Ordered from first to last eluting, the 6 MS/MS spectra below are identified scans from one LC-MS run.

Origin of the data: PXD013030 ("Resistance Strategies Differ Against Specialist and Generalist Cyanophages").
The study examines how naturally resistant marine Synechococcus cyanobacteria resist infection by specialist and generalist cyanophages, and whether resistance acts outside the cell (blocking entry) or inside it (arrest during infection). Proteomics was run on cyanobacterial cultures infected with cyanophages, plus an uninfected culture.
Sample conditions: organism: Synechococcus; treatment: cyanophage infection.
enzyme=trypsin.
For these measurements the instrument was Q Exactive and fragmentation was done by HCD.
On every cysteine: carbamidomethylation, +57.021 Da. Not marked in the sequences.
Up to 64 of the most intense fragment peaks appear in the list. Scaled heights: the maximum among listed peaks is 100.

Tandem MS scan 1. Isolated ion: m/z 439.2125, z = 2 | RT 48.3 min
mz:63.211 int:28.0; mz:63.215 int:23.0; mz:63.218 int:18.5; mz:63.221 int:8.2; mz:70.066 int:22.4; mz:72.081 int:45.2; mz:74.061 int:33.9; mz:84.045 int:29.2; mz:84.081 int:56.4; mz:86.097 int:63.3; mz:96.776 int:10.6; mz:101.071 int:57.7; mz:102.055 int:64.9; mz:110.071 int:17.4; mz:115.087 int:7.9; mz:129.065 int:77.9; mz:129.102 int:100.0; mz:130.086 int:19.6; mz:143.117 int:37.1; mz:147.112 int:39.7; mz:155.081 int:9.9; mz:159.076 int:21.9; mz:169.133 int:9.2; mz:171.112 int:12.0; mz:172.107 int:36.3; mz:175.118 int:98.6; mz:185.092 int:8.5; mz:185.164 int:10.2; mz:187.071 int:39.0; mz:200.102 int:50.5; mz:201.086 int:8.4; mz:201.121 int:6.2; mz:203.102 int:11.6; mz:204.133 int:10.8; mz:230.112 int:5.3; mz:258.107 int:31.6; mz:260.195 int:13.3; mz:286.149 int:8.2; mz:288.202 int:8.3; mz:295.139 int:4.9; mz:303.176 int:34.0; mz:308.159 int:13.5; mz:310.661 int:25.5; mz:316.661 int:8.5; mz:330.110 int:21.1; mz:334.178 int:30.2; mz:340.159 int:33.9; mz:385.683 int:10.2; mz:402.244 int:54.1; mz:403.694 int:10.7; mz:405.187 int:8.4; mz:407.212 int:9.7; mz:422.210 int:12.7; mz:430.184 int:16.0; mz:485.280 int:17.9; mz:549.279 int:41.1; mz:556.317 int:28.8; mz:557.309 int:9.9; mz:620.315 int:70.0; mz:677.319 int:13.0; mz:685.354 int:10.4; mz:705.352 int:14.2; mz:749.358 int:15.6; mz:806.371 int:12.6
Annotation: 175.118 (y1 +R); 303.176 (y2 +Q); 402.244 (y3 +V); 549.279 (y4 +M[Oxidation]); 620.315 (y5 +A); 310.661 (y5^2); 749.358 (y6 +E); 806.371 (y7 +G); 403.694 (y7^2); 129.065 (b2 +AG); 258.107 (b3 +E); 286.149 (y2-17); 485.280 (y4-64); 556.317 (y5-64); 101.071 (a2); 230.112 (a3); 407.212 (parent-64^2); 72.081 (immonium V); 84.045 (immonium E-18); 102.055 (immonium E)
Top hit: AGEAM[Oxidation]VQR (0.99)
Theoretical neutral mass: 876.4124 Da
Precursor error: -2.2 ppm
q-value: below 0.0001
Order not shown by the fragments: none

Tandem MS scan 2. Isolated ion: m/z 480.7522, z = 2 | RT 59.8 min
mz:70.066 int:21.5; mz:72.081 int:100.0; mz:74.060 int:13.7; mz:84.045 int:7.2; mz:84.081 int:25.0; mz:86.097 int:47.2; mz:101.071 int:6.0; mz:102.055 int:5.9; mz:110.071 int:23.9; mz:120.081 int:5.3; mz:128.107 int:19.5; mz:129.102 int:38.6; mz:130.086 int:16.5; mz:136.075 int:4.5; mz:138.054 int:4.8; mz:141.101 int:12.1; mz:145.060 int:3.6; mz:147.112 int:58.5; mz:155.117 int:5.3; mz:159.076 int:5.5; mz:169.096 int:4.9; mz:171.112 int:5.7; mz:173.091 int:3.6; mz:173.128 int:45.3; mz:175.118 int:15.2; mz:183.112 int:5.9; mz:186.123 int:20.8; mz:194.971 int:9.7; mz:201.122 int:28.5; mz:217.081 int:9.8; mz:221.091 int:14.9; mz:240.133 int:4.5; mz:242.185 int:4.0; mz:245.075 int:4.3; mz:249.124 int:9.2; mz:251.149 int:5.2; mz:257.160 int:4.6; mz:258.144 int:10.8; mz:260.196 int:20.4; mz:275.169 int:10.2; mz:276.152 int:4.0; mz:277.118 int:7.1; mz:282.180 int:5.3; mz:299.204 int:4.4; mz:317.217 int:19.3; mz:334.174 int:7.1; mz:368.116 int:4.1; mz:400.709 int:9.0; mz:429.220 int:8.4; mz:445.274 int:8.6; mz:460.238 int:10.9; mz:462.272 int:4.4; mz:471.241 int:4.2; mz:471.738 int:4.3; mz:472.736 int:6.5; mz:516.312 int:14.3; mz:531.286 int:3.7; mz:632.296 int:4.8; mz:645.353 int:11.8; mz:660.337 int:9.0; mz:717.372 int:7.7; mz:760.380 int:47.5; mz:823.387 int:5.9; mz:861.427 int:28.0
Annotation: 147.112 (y1 +K); 275.169 (y2 +Q); 445.274 (y4 +GL); 516.312 (y5 +A); 645.353 (y6 +E); 760.380 (y7 +D); 861.427 (y8 +T); 201.122 (b2 +VT); 129.102 (y1-18); 130.086 (y1-17); 257.160 (y2-18); 258.144 (y2-17); 183.112 (b2-18); 173.128 (a2); 171.112 (internal GL); 217.081 (internal TD); 245.075 (internal DE); 72.081 (immonium V); 74.060 (immonium T); 84.045 (immonium E-18); 84.081 (immonium K-17); 86.097 (immonium L/I); 101.071 (immonium Q); 102.055 (immonium E)
Top hit: VTDEAGLQK (0.99)
Theoretical neutral mass: 959.4924 Da
Precursor error: -2.6 ppm
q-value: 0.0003
Order not shown by the fragments: G6-L7

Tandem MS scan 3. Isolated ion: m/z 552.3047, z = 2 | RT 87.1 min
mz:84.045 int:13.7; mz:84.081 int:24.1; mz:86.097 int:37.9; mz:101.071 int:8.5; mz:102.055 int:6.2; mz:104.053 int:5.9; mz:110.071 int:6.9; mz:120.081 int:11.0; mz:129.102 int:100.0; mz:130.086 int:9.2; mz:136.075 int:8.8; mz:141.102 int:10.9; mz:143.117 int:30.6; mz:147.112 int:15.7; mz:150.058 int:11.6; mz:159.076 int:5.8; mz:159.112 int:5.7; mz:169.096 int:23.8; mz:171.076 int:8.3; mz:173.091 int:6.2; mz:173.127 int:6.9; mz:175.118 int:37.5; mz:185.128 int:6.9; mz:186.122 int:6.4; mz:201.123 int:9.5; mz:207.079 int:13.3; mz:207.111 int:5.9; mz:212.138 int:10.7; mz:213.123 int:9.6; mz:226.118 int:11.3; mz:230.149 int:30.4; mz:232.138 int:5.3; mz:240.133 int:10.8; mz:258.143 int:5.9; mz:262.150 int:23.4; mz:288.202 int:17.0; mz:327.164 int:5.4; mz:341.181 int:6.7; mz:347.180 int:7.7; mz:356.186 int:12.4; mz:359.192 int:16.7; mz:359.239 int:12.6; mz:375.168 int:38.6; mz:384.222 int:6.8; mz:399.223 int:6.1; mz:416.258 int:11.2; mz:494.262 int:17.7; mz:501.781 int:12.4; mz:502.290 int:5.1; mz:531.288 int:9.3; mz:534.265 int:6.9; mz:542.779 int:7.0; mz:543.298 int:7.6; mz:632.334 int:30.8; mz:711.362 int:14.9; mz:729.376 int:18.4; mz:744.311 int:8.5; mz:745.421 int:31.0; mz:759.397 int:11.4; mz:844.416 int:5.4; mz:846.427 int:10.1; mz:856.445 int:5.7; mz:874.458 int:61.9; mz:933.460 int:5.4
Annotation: 175.118 (y1 +R); 232.138 (y2 +G); 416.258 (y4 +AL); 531.288 (y5 +D); 632.334 (y6 +T); 745.421 (y7 +I); 874.458 (y8 +E); 501.781 (y9^2 +K); 230.149 (b2 +TK); 359.192 (b3 +E); 856.445 (y8-18); 212.138 (b2-18); 213.123 (b2-17); 341.181 (b3-18); 543.298 (parent-18^2); 84.045 (immonium E-18); 84.081 (immonium K-17); 86.097 (immonium L/I); 102.055 (immonium E)
Top hit: TKEITDALGR (0.99)
Theoretical neutral mass: 1102.5982 Da
Precursor error: -3.1 ppm
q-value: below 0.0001
Order not shown by the fragments: A7-L8

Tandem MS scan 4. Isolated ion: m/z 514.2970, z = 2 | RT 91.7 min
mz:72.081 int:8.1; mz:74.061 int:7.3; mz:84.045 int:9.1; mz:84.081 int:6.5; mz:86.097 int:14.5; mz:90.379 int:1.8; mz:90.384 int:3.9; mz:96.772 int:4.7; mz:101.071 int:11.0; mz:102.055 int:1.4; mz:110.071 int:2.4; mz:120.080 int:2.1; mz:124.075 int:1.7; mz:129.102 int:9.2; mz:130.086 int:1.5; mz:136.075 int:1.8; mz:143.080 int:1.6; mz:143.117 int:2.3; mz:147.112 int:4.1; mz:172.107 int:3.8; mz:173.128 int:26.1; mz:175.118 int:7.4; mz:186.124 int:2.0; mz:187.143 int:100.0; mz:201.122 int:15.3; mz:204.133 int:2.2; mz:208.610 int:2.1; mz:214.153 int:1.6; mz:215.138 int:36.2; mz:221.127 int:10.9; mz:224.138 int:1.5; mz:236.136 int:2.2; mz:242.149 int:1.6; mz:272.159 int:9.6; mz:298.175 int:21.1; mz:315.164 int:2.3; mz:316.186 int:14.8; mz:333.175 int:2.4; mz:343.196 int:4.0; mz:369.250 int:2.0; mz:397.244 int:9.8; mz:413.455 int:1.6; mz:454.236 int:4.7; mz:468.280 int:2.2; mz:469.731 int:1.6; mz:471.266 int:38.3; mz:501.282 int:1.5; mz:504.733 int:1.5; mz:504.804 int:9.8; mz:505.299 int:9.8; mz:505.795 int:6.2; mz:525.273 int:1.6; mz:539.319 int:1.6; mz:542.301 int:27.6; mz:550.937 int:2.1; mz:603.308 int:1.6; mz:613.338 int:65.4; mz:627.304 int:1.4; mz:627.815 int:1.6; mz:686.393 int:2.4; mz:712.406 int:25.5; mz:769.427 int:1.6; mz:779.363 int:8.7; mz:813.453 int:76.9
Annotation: 175.118 (y1 +R); 471.266 (y5); 236.136 (y5^2); 542.301 (y6 +A); 613.338 (y7 +A); 712.406 (y8 +V); 813.453 (y9 +T); 215.138 (b2 +TI); 316.186 (b3 +T); 454.236 (y5-17); 525.273 (y6-17); 298.175 (b3-18); 397.244 (b4-18); 468.280 (b5-18); 539.319 (b6-18); 74.061 (a1); 187.143 (a2); 143.080 (internal AA); 173.128 (internal TV-28); 201.122 (internal TV); 242.149 (internal VAA); 272.159 (internal TVA); 343.196 (internal TVAA); 72.081 (immonium V); 86.097 (immonium L/I)
Top hit: TITVAAPGAAR (0.99)
Theoretical neutral mass: 1026.5822 Da
Precursor error: -2.7 ppm
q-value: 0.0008
Order not shown by the fragments: T1-I2, P7-A10

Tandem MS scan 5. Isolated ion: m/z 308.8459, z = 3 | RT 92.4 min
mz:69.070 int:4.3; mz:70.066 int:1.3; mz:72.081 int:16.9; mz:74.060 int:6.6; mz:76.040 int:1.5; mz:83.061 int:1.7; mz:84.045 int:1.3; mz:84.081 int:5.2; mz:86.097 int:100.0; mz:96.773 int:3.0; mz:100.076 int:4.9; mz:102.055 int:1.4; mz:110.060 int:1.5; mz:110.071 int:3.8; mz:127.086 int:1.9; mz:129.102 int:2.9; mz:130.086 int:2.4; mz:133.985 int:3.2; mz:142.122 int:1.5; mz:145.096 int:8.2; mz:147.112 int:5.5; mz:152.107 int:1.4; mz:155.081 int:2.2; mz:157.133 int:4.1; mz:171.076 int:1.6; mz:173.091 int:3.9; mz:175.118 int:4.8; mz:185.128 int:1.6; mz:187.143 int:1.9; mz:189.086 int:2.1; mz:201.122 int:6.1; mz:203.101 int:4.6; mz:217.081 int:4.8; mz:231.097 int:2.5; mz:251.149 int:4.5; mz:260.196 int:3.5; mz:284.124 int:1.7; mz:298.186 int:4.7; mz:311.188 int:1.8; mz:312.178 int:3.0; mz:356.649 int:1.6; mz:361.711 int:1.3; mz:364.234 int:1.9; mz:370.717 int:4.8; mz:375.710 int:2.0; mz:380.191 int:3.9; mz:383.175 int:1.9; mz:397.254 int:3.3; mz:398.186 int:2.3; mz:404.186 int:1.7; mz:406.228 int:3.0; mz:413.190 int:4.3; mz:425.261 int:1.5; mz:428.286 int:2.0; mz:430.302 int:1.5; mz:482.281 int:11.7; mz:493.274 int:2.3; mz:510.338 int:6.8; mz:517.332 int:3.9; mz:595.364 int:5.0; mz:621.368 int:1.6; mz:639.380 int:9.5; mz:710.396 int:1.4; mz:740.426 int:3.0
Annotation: 175.118 (y1 +R); 312.178 (y2 +H); 425.261 (y3 +L); 482.281 (y4 +G); 595.364 (y5 +L); 298.186 (y5^2); 710.396 (y6 +D); 406.228 (y7^2 +T); 375.710 (b7^2); 187.143 (a2); 189.086 (internal TD-28); 217.081 (internal TD); 251.149 (internal LH); 74.060 (immonium T); 86.097 (immonium L/I); 110.071 (immonium H)
Top hit: LTDLGLHR (0.99)
Theoretical neutral mass: 923.5189 Da
Precursor error: -3.2 ppm
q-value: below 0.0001
Order not shown by the fragments: none
Likely interfering peptide: IATELHLK (3+), giving 147.112 (y1); 185.128 (b2); 260.196 (y2); 397.254 (y3); 510.338 (y4); 639.380 (y5); 740.426 (y6)

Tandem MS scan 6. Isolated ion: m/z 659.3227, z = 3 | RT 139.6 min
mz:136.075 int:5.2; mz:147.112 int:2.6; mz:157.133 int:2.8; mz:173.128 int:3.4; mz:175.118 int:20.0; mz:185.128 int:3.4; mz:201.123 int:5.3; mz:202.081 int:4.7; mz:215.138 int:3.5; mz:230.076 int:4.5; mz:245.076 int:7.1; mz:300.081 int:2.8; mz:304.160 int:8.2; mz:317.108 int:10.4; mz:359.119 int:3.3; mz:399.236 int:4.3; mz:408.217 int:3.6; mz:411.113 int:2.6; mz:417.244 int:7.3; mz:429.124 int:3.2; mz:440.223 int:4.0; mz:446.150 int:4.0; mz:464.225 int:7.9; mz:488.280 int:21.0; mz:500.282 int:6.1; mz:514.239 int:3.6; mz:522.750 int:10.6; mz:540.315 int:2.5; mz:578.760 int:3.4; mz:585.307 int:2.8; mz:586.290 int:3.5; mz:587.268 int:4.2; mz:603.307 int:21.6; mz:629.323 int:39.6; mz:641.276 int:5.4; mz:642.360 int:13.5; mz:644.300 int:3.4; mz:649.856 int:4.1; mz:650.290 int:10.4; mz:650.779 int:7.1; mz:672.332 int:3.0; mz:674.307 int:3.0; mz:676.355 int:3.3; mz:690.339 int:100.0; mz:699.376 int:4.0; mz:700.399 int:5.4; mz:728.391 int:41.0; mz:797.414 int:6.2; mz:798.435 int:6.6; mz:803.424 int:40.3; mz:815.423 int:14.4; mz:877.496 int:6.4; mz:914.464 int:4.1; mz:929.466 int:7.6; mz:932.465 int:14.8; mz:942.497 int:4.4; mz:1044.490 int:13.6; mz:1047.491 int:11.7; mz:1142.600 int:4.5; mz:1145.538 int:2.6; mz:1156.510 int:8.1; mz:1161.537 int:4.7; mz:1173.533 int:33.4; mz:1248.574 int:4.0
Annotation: 175.118 (y1 +R); 304.160 (y2 +E); 417.244 (y3 +I); 488.280 (y4 +A); 603.307 (y5 +D); 690.339 (y6 +S); 803.424 (y7 +I); 932.465 (y8 +E); 1047.491 (y9 +D); 1161.537 (y10 +N); 1248.574 (y11 +S); 399.236 (b3 +REL); 500.282 (b4 +T); 629.323 (b5 +E); 728.391 (b6 +V); 815.423 (b7 +S); 408.217 (b7^2); 929.466 (b8 +N); 1044.490 (b9 +D); 522.750 (b9^2); 1173.533 (b10 +E); 587.268 (b10^2); 672.332 (y6-18); 797.414 (b7-18); 514.239 (b9-17^2); 1156.510 (b10-17); 578.760 (b10-17^2); 700.399 (a6); 1145.538 (a10); 157.133 (internal AI-28); 173.128 (internal IS-28); 185.128 (internal AI); 201.123 (internal IS); 202.081 (internal SN); 215.138 (internal LT); 230.076 (internal ND); 245.076 (internal DE); 317.108 (internal SND); 359.119 (internal NDE); 446.150 (internal SNDE)
Top hit: RELTEVSNDEISDAIER (0.99)
Theoretical neutral mass: 1974.9494 Da
Precursor error: -1.6 ppm
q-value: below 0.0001
Order not shown by the fragments: R1-L3